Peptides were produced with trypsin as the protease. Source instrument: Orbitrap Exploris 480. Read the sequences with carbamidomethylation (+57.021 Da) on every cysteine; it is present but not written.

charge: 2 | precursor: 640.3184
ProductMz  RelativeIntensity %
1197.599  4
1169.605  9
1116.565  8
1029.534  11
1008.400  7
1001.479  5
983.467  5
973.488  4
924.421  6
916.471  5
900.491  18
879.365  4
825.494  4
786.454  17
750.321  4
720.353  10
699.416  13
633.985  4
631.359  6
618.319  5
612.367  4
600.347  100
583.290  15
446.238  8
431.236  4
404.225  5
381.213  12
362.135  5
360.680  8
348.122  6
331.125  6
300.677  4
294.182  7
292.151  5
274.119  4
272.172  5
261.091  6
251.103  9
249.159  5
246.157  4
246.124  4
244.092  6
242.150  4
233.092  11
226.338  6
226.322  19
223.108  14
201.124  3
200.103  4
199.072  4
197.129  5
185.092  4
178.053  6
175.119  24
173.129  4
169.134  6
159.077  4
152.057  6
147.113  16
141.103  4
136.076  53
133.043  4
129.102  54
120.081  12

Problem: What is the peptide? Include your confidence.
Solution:
  YSENSVPVTQR (99%)

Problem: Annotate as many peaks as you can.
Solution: imm Y (136.076); internal VP-CO (169.134); internal VT-CO (173.129); y1 (175.119); internal VP (197.129); internal VT (201.124); a2 (223.108); b2-H2O (233.092); internal EN (244.092); b2 (251.103); y5(2+) (300.677); internal SEN (331.125); b3-H2O (362.135); y3 (404.225); y5 (600.347); y6 (699.416); y7 (786.454); y8 (900.491); y9 (1029.534); y10 (1116.565)

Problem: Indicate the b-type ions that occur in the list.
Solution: b2.

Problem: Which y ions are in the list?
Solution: y1, y3, y5, y6, y7, y8, y9 and y10.

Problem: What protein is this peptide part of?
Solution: RGD1566320 (Predicted) (Smim26, A6K766), residues 81 to 91.

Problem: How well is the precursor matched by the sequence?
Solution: Theoretical m/z 640.3175; mass error +1.4 ppm.